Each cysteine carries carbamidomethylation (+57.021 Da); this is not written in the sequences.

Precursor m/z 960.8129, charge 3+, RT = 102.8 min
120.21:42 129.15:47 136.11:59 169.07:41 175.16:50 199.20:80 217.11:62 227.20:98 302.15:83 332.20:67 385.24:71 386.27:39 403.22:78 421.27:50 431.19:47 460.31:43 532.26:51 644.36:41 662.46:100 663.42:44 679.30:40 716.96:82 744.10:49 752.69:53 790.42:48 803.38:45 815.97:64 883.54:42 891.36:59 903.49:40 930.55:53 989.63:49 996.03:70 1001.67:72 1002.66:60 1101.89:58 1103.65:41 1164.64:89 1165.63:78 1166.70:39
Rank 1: FPGFTEPDPSYHGVVFAELGAPAYALK (fairly confident, 90%)
Molecular formula: C138H194N30O38
Precursor error: -0.1 ppm
Bonds covered: 9 of 26
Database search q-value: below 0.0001
Taxon: Mycolicibacterium smegmatis
What each peak is:
120.21 42 immonium F
129.15 47 y1-H2O
136.11 59 immonium Y
169.07 41 unknown
175.16 50 unknown
199.20 80 unknown
217.11 62 a2
227.20 98 unknown
302.15 83 b3
332.20 67 unknown
385.24 71 unknown
386.27 39 unknown
403.22 78 unknown
421.27 50 unknown
431.19 47 unknown
460.31 43 unknown
532.26 51 unknown
644.36 41 y6-H2O
662.46 100 y6
663.42 44 y6 iso1
679.30 40 b6
716.96 82 b13 2+
744.10 49 unknown
752.69 53 unknown
790.42 48 y8
803.38 45 unknown
815.97 64 b15 2+
883.54 42 unknown
891.36 59 b8
903.49 40 y9
930.55 53 unknown
989.63 49 b18 2+
996.03 70 unknown
1001.67 72 unknown
1002.66 60 unknown
1101.89 58 y21 2+
1103.65 41 y11
1164.64 89 unknown
1165.63 78 unknown
1166.70 39 unknown

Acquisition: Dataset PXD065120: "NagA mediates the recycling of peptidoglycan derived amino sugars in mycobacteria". The sample originates from Mycolicibacterium smegmatis. The sample: material: whole cells; medium: Middlebrook 7H9; time: mid-exponential phase (OD600 0.8); genotype: wild type. Protease for the digest: trypsin. The instrument in this experiment was Orbitrap Fusion. Fragment tolerance: 0.5 m/z.